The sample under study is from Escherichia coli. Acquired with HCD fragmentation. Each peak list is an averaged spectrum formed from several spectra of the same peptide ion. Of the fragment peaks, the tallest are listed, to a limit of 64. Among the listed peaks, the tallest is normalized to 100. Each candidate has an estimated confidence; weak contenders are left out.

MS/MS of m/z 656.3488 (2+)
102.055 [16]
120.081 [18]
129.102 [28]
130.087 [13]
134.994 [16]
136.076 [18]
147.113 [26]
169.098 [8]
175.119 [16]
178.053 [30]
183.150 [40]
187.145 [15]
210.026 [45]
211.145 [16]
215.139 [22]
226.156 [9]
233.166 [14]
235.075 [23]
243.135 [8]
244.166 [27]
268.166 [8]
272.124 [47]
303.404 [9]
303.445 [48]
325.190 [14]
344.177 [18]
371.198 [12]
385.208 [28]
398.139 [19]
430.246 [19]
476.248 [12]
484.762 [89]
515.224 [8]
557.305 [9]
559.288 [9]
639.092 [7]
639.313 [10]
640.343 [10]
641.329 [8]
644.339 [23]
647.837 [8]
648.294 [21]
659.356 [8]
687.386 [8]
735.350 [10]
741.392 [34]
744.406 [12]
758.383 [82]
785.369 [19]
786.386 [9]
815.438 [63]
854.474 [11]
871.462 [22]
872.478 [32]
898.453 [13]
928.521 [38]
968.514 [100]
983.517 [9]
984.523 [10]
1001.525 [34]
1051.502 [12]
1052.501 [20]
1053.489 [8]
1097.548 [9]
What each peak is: 147.11 [y1 +K], 244.17 [y2 +P], 557.31 [y5 +QNA], 644.34 [y6 +S], 758.38 [y7 +N], 871.46 [y8 +I], 968.51 [y9 +P], 484.76 [y9(2+)], 1097.55 [y10 +E], 215.14 [b2 +TL], 344.18 [b3 +E], 129.10 [y1-H2O], 130.09 [y1-NH3], 226.16 [y2-H2O], 476.25 [y9-NH3(2+)], 1051.50 [b10-NH3], 187.15 [a2], 647.84 [precursor-NH3(2+)], 325.19 [int. PIN], 102.06 [E immonium]
Plausible peptides:
1. TLEPINSQNAPK | 0.99
Mods: none
Molecular formula: C56H94N16O20
Calculated mass: 1310.6830 Da
Share of listed intensity explained: 39%
Taxon: Escherichia coli
Order not fixed by the main ion series: T1-L2, Q8-A10